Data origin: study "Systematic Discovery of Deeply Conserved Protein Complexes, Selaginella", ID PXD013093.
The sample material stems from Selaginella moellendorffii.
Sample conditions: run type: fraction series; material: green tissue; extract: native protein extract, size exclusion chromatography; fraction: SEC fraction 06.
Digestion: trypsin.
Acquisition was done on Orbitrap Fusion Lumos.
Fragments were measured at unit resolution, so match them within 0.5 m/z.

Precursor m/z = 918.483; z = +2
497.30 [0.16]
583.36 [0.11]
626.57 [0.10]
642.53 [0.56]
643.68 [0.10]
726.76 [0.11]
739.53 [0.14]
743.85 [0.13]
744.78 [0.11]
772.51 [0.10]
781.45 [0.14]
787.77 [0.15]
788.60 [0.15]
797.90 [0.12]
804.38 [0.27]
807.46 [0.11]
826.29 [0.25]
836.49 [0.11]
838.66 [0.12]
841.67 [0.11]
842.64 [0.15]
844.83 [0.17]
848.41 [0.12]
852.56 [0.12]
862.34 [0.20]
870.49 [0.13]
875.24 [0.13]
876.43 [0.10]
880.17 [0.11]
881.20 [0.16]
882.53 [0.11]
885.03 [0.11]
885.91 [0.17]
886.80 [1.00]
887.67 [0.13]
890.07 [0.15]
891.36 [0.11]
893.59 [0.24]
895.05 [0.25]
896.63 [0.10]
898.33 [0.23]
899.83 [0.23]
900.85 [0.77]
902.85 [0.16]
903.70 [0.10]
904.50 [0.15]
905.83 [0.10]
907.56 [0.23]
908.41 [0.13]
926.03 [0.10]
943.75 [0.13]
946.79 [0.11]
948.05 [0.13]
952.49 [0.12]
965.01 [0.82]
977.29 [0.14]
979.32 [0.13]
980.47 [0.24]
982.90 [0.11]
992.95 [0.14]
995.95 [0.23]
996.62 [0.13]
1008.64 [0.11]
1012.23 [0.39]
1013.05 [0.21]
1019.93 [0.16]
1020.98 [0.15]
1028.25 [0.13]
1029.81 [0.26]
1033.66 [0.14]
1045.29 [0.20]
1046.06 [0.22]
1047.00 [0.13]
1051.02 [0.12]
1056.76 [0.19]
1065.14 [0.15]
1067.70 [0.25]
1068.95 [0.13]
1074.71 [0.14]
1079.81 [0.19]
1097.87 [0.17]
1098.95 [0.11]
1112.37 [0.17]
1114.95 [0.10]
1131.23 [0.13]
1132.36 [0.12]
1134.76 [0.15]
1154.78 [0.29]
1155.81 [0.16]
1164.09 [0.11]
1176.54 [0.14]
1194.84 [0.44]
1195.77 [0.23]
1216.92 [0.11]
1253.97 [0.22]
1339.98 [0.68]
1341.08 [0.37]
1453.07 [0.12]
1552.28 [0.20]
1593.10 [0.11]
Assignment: HM[+15.9949]VLPEGISVDPSTLPK
Match probability: 99%
Close rivals: none
Mods: oxidation on M2; Calculated monoisotopic mass: 1834.9499 Da; Share of listed intensity explained: 19%; Cleavages seen: 7 of 16; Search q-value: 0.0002; Order not fixed by the main ion series: H1-V3, P5-G7, S9-V10, P12-L15, P16-K17
Ion assignments: 497.30 (b4); 642.53 (y6); 643.68 (y6 isotope); 893.59 (b8); 943.75 (y9); 1056.76 (y10); 1079.81 (b10); 1194.84 (b11); 1195.77 (b11 isotope); 1339.98 (y13); 1341.08 (y13 isotope); 1453.07 (y14); 1593.10 (b15)